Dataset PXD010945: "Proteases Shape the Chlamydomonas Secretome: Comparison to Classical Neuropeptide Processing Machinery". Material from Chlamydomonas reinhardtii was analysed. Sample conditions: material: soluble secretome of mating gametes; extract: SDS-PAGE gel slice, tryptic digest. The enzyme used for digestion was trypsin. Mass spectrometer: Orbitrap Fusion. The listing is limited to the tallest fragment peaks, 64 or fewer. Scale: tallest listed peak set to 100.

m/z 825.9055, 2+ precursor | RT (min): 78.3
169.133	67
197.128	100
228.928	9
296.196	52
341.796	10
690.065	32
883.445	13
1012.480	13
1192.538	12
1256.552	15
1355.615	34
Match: VPVVDEEGFTM(ox)VQGK
Confidence: 0.90
Mods: oxidation on M11
Calculated monoisotopic mass: 1649.7971 Da
Precursor mass error: -0.4 ppm
Backbone bonds with an ion: 5 of 14
Protein match: Pre-rRNA-processing protein TSR2 (CHLRE_10g426250v5, A0A2K3D9I7)
Protein's organism: Chlamydomonas reinhardtii
Observed mass: 1649.796 Da
Peak identities: 169.133 -> a(2) | 197.128 -> b(2) | 296.196 -> b(3) | 883.445 -> y(8) | 1012.480 -> y(9) | 1256.552 -> y(11) | 1355.615 -> y(12)